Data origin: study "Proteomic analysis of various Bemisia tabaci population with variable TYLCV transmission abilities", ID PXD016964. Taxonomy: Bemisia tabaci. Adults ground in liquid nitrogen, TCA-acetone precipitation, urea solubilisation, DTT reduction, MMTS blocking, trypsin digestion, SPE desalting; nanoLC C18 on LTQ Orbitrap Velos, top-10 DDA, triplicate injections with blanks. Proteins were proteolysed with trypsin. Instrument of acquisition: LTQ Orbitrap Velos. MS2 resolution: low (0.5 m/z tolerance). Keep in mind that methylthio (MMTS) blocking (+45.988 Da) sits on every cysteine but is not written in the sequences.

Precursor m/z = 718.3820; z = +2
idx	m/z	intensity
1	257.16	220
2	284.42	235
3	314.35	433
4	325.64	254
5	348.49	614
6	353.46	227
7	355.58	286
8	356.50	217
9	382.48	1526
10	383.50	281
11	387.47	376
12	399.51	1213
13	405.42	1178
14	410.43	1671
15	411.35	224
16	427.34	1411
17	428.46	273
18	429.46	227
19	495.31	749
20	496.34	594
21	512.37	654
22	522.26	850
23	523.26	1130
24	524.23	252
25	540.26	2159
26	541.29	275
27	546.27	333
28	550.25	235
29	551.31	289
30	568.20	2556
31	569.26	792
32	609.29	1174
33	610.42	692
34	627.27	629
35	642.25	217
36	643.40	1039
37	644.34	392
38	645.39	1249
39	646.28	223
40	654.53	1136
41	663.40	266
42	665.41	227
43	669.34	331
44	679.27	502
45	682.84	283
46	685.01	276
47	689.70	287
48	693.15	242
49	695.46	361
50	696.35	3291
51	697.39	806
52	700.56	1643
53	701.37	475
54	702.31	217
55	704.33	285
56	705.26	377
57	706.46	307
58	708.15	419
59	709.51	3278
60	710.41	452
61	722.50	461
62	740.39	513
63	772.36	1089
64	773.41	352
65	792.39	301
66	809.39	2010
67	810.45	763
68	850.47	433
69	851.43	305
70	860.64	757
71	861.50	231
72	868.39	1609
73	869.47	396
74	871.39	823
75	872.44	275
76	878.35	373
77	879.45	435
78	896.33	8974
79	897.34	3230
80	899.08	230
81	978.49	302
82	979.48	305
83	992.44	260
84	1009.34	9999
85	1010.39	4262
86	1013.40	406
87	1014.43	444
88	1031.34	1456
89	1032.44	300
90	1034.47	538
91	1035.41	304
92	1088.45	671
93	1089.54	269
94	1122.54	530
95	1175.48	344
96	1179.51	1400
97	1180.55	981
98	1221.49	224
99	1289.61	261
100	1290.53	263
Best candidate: AGQGIISLQYGSNK (confident, 99%)
Modifications: none
Chemical formula: C62H102N18O21
Calculated mass: 1434.7467 Da
Error: +1.9 ppm
Bond coverage: 11 of 13
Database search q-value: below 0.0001
Protein match: Transgelin (BEMITA_LOCUS3501, A0A9P0F057)
Neutral mass: 1434.749 Da
Order not fixed by the main ion series: A1-G2, N13-K14
Identified fragments: 257.16 b3 | 405.42 y7++ or y4 | 427.34 b5 | 428.46 b5 M+1 | 522.26 b6-H2O | 523.26 b6-NH3 | 524.23 b6-NH3 M+1 | 540.26 b6 | 541.29 b6 M+1 | 550.25 y5-H2O | 568.20 y5 | 569.26 y5 M+1 | 609.29 b7-H2O | 627.27 b7 | 645.39 y12-H2O++ | 654.53 y12++ | 679.27 y6-NH3 | 696.35 y6 | 697.39 y6 M+1 | 709.51 precursor-H2O++ | 740.39 b8 | 792.39 y7-NH3 | 809.39 y7 | 810.45 y7 M+1 | 850.47 b9-H2O | 868.39 b9 | 869.47 b9 M+1 | 878.35 y8-H2O | 879.45 y8-NH3 | 896.33 y8 | 897.34 y8 M+1 | 992.44 y9-NH3 | 1009.34 y9 | 1010.39 y9 M+1 | 1013.40 b10-H2O | 1014.43 b10-NH3 | 1031.34 b10 | 1032.44 b10 M+1 | 1088.45 b11 | 1089.54 b11 M+1 | 1122.54 y10 | 1175.48 b12 | 1179.51 y11 | 1180.55 y11 M+1